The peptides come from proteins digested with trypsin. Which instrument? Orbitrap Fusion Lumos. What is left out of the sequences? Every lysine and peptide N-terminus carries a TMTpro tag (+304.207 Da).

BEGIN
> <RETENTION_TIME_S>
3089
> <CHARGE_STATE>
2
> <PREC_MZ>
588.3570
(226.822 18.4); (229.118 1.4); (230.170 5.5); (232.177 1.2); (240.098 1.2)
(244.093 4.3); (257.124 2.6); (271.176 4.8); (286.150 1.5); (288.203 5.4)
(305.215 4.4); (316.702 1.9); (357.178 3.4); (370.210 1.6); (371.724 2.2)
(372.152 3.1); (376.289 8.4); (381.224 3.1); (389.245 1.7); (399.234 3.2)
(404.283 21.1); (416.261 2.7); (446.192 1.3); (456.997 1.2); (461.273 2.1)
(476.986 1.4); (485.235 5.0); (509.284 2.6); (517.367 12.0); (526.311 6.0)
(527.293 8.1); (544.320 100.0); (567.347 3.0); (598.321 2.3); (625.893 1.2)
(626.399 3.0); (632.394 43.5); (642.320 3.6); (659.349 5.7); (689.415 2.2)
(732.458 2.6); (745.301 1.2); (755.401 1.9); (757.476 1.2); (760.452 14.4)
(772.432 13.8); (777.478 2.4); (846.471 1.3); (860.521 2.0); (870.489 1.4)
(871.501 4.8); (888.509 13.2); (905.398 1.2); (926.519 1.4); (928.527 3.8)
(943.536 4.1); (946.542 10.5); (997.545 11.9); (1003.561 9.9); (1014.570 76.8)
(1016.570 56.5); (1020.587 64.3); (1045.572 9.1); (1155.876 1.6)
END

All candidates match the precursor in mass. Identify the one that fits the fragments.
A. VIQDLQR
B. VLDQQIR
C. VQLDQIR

B

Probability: 95%
Explained peaks: 229.12 -> LD internal; 244.09 -> DQ internal; 257.12 -> QQ internal; 271.18 -> y2-NH3+; 288.20 -> y2+; 305.22 -> intact tag; 357.18 -> LDQ internal; 370.21 -> QQI internal; 372.15 -> DQQ internal; 376.29 -> a1+; 399.23 -> y3-NH3+; 404.28 -> b1+; 416.26 -> y3+; 485.24 -> LDQQ internal; 517.37 -> b2+; 526.31 -> y4-H2O+; 527.29 -> y4-NH3+; 544.32 -> y4+; 632.39 -> b3+; 642.32 -> y5-NH3+; 659.35 -> y5+; 732.46 -> a4+; 755.40 -> y6-NH3+; 760.45 -> b4+; 772.43 -> y6+; 860.52 -> a5+; 888.51 -> b5+